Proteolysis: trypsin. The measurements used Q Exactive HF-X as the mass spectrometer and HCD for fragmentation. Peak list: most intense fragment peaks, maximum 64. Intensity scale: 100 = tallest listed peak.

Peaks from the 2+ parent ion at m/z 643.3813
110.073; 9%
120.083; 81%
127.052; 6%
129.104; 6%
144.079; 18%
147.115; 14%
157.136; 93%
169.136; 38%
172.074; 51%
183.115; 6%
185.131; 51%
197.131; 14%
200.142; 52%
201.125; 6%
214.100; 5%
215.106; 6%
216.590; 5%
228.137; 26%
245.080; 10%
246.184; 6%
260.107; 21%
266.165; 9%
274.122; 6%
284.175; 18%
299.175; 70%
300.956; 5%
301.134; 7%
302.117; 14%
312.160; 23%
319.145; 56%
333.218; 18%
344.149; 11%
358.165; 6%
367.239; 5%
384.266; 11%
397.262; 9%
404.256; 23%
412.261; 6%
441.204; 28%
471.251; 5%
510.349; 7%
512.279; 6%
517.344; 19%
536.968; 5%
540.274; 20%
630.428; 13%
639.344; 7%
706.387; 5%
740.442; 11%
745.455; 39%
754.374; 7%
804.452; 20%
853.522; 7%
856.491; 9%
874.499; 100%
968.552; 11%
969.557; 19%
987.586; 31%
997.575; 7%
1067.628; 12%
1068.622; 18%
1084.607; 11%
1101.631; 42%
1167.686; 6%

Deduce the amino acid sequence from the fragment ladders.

Since the precursor at m/z 643.3813 has charge 2+, its neutral mass is 1284.748 Da.

The y-ion series, read from the C-terminus, with a start of 19.018 (water plus a proton):
y1 147.115: +128.097 = K
y2 246.184: +99.069 = V
y3 333.218: +87.034 = S
y4 404.256: +71.038 = A
y5 517.344: +113.088 = L/I
y6 630.428: +113.084 = L/I
y7 745.455: +115.027 = D
y8 874.499: +129.044 = E
y9 987.586: +113.087 = L/I
y10 1101.631: +114.045 = N
Mass difference, last y ion to MH+: 184.12 = a gap consistent with A + L/I

b ladder from the N-terminus, baseline proton = 1.007:
b2 185.131: +184.124 = a gap consistent with A + L/I
b3 299.175: +114.044 = N
b4 412.261: +113.086 = L/I

Together the steps give [184.124 Da]NLEDLLASVK, with each open stretch written as its mass. L = Leu or Ile.

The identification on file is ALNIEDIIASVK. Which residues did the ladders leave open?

Gap 184.124 -> AL (184.121)
The peptide's calculated mass is 1284.729 Da.

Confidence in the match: 0.99
Labelled peaks: 129.10: y1-H2O, 147.12: y1, 157.14: a2, 185.13: b2, 200.14: internal LN-CO, 228.14: internal LN, 245.08: internal ED, 246.18: y2, 299.18: b3, 333.22: y3, 358.17: internal IED, 384.27: a4, 404.26: y4, 412.26: b4, 471.25: internal IEDI, 517.34: y5, 630.43: y6, 745.46: y7, 856.49: y8-H2O, 874.50: y8, 987.59: y9, 1084.61: y10-NH3, 1101.63: y10
Likely interfering peptide: NGFPVDEVVDLTEILHK (3+, m/z 642.35): 172.07: b2, 284.18: y2, 319.15: b3, 397.26: y3, 510.35: y4, 740.44: y6, 853.52: y7, 968.55: y8, 1067.63: y9